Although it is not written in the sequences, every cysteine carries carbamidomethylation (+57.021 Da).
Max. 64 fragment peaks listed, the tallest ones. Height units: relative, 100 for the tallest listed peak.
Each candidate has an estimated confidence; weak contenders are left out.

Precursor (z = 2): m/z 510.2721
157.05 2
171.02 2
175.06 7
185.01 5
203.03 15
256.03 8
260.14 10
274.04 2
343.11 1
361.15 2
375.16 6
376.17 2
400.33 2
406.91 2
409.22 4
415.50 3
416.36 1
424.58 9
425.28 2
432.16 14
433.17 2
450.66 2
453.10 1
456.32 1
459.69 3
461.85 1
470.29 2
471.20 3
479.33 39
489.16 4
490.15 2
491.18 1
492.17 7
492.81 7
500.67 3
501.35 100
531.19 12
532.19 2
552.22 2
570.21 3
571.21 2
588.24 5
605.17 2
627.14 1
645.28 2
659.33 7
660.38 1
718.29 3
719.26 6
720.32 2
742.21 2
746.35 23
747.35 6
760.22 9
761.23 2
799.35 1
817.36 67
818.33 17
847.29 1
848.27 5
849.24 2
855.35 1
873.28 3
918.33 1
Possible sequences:
- TTASQVGDLK, probability 99%
Elemental formula: C42H74N12O17
Theoretical neutral mass: 1018.5295 Da
Precursor mass error: +0.2 ppm
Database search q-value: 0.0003
Observed mass: 1018.530 Da
Annotated peaks:
175.06 → a2
185.01 → b2-H2O
203.03 → b2
256.03 → b3-H2O
260.14 → y2
361.15 → b4
375.16 → y3
376.17 → y3 isotope
409.22 → y8²⁺
432.16 → y4
433.17 → y4 isotope
459.69 → y9²⁺
471.20 → b5-H2O
489.16 → b5
501.35 → p-H2O²⁺
531.19 → y5
532.19 → y5 isotope
570.21 → b6-H2O
588.24 → b6
645.28 → b7
659.33 → y6
660.38 → y6 isotope
742.21 → b8-H2O
746.35 → y7
747.35 → y7 isotope
760.22 → b8
761.23 → b8 isotope
817.36 → y8
818.33 → y8 isotope
873.28 → b9

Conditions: Conditions of this sample: run type: standard; material: synthetic tryptic peptide pool. Spectra from Orbitrap Fusion ETD, fragmentation method CID. Expect fragment mass errors of up to 0.5 m/z. The peptides are synthetic standards.